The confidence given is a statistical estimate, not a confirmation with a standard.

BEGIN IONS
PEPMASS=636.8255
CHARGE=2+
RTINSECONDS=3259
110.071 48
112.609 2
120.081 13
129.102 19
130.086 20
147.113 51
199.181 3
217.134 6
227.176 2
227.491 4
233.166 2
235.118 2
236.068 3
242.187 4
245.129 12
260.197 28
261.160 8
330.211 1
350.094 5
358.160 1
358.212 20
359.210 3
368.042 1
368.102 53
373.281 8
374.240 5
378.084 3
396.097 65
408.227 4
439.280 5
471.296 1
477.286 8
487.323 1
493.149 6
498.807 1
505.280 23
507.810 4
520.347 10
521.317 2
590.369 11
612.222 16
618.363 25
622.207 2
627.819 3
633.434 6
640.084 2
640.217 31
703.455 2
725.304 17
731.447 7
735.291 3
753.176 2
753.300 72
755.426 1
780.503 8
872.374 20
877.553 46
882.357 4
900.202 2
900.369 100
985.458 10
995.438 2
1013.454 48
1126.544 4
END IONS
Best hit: C(+39.99)DHPFLFLIK, 75%
Precursor neutral mass: 1271.636 Da
Fragment ions:
110.071 imm H
120.081 imm F
129.102 y1-H2O
130.086 y1-NH3
147.113 y1
199.181 int(LI-CO)
217.134 int(PF-CO)
227.176 int(LI)
233.166 int(FL-CO)
235.118 int(HP)
242.187 y2-H2O
245.129 int(PF)
260.197 y2
261.160 int(FL)
358.212 int(PFL)
368.102 a3
373.281 y3
378.084 b3-H2O
396.097 b3
408.227 int(FLF)
439.280 y7^2+
493.149 b4
505.280 int(PFLF)
507.810 y8^2+
520.347 y4
612.222 a5
618.363 int(PFLFL)
622.207 b5-H2O
627.819 parent-H2O^2+
633.434 y5
640.217 b5
725.304 a6
731.447 int(PFLFLI)
735.291 b6-H2O
753.300 b6
780.503 y6
872.374 a7
877.553 y7
882.357 b7-H2O
900.369 b7
985.458 a8
995.438 b8-H2O
1013.454 b8
1126.544 b9

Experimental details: Origin (species): Bos taurus. Experimental condition: strain: Holstein; material: rumen epithelium. Digestion of the proteins employed trypsin. The spectra come from Q Exactive HF, and fragmentation was by HCD.